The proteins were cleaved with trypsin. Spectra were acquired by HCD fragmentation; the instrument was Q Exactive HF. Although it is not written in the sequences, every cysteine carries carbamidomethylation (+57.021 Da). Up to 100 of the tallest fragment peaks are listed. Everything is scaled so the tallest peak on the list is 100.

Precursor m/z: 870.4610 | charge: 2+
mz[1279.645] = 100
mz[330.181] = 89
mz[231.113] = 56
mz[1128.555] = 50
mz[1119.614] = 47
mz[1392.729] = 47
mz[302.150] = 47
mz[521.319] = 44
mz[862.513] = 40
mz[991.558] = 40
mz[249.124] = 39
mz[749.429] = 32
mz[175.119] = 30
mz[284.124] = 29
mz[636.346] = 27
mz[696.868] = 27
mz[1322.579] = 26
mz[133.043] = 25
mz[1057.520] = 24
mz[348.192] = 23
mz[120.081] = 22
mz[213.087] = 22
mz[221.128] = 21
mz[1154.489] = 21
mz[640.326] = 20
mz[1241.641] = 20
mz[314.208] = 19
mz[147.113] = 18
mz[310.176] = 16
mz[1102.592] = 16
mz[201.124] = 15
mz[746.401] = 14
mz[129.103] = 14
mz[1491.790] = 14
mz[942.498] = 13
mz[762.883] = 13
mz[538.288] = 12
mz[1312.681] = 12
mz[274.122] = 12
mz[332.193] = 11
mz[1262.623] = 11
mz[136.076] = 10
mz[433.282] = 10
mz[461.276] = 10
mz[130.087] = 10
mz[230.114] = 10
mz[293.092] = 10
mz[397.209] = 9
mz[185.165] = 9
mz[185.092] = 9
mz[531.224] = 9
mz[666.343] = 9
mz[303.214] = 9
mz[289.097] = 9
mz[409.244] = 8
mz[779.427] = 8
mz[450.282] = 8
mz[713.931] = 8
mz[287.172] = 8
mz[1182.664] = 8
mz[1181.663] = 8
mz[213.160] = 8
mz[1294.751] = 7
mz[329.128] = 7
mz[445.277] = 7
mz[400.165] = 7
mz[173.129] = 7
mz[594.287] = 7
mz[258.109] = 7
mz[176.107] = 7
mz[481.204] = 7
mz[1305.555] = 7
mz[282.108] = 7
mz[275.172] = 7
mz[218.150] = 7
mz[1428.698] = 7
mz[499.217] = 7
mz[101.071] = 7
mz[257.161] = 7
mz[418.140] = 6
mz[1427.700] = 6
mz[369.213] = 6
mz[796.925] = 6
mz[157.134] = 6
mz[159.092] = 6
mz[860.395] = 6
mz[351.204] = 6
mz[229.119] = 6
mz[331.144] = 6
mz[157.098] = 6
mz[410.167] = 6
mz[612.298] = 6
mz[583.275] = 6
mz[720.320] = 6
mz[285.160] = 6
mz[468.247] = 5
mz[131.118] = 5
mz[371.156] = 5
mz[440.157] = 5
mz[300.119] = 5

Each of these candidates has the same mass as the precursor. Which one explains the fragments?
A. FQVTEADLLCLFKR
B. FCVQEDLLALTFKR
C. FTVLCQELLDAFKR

Choice C (FTVLCQELLDAFKR). The b and y ions that match come to 4 for A, 4 for B and 19 for C.

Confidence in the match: very strong, 99%
Peaks accounted for: 101.071 (immonium Q) | 120.081 (immonium F) | 133.043 (immonium C(cam)) | 173.129 (int. TV-CO) | 175.119 (y1) | 185.165 (int. VL-CO) | 201.124 (int. TV) | 213.160 (int. VL) | 221.128 (a2) | 229.119 (int. LD) | 230.114 (int. QE-CO) | 231.113 (b2-H2O) | 249.124 (b2) | 258.109 (int. QE) | 274.122 (int. LC) | 289.097 (int. CQ) | 303.214 (y2) | 314.208 (int. TVL) | 330.181 (b3-H2O) | 348.192 (b3) | 418.140 (int. CQE) | 433.282 (a4) | 450.282 (y3) | 461.276 (b4) | 521.319 (y4) | 531.224 (int. LCQE) | 636.346 (y5) | 640.326 (y10++) | 696.868 (y11++) | 746.401 (y12++) | 749.429 (y6) | 796.925 (y13++) | 860.395 (b7-H2O) | 862.513 (y7) | 991.558 (y8) | 1102.592 (y9-NH3) | 1119.614 (y9) | 1262.623 (y10-NH3) | 1279.645 (y10) | 1392.729 (y11) | 1491.790 (y12)
Probably co-isolated: AGSPDALADYLQEVYK [z=2] - 147.113 (y1) | 310.176 (y2) | 409.244 (y3) | 499.217 (b6) | 538.288 (y4) | 612.298 (b7) | 666.343 (y5) | 779.427 (y6) | 942.498 (y7) | 1057.520 (y8) | 1128.555 (y9) | 1241.641 (y10) | 1312.681 (y11) | 1427.700 (y12)